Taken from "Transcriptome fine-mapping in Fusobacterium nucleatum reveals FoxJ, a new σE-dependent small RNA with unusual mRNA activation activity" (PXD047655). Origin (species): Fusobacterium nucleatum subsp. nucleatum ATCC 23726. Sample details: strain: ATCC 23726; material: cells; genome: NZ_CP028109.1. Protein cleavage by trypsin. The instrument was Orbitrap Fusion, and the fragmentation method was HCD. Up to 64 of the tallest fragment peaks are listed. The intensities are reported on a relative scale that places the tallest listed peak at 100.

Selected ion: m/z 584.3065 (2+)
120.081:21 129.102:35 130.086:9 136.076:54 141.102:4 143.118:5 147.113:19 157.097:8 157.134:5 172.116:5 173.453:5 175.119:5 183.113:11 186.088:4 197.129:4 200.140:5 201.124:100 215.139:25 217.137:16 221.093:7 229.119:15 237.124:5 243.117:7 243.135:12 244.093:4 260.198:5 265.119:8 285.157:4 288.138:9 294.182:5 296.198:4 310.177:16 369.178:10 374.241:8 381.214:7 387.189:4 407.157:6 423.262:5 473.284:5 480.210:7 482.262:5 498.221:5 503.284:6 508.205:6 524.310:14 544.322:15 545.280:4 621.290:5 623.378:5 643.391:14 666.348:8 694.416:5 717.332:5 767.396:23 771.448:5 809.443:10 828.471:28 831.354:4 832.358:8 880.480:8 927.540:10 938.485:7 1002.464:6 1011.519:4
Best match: GVMITYENIK, confident
Modified residues: none
Formula: C52H86N12O16S
Monoisotopic mass: 1166.6005 Da
Precursor mass error: -1.8 ppm
Protein match: AMP-binding enzyme (HMPREF0397_1293, D5RDK8)
Species: Fusobacterium nucleatum
Observed mass: 1166.598 Da
Residues the ladder does not order: G1-V2
Assignments: 129.10 a2, 130.09 y1-NH3, 136.08 immonium Y, 147.11 y1, 157.10 b2, 260.20 y2, 288.14 b3, 374.24 y3, 407.16 int. YEN, 503.28 y4, 508.21 int. TYEN, 666.35 y5, 767.40 y6, 880.48 y7, 1011.52 y8